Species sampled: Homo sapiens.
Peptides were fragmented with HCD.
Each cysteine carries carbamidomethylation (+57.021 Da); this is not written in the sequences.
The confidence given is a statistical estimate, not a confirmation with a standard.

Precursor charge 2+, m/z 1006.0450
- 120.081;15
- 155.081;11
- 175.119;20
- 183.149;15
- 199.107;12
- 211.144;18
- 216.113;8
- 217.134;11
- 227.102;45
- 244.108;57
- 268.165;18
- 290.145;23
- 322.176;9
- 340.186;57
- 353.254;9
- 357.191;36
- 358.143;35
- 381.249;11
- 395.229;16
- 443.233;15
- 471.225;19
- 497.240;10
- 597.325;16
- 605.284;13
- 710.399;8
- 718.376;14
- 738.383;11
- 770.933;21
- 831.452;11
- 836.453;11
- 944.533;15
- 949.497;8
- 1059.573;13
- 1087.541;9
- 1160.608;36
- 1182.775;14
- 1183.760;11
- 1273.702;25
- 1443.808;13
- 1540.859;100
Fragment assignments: 175.12 y1 | 290.15 y2 | 605.28 y5 | 718.38 y6 | 831.45 y7 | 944.53 y8 | 1059.57 y9 | 1160.61 y10 | 1273.70 y11 | 1443.81 y13 | 1540.86 y14 | 770.93 y14++ | 836.45 y15++ | 949.50 y17++ | 211.14 b2 | 340.19 b3 | 471.23 b4 | 738.38 b7 | 322.18 b3-H2O | 183.15 a2 | 443.23 a4 | 155.08 PG internal | 199.11 PE-CO internal | 227.10 PE internal | 268.17 PGL internal | 358.14 PEM internal | 381.25 PGLI internal | 597.33 PGLITD internal
Proposed sequence: LPEMPGLITDILLSLDDR
Match confidence: 0.99
Modified residues: none; Precursor error: +2.3 ppm; Protein match: Methanethiol oxidase (SELENBP1, Q13228); Organism: Homo sapiens; Stretches of unproven order: G6-L7, S14-D16